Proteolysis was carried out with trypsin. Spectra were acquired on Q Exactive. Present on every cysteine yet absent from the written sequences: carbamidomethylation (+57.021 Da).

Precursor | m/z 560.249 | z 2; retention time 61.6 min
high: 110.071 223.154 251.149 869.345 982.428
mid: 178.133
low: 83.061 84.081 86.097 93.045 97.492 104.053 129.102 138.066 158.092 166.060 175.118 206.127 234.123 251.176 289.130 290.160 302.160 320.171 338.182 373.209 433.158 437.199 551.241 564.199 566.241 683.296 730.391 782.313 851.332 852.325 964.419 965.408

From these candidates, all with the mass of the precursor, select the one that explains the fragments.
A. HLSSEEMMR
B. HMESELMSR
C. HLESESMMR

Answer A: HLSSEEMMR. For the b and y ions, the match counts are 9 for A, 2 for B and 6 for C.

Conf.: confident, 99%
Matched peaks:
imm. L/I	86.097
imm. M	104.053
imm. H	110.071
y1-NH3	158.092
y1	175.118
a2	223.154
b2	251.149
y2-NH3	289.130
b3-H2O	320.171
b3	338.182
int. SSEE	433.158
y3	437.199
precursor-H2O²⁺	551.241
y4	566.241
b6	683.296
y6	782.313
y7-H2O	851.332
y7-NH3	852.325
y7	869.345
y8-H2O	964.419
y8-NH3	965.408
y8	982.428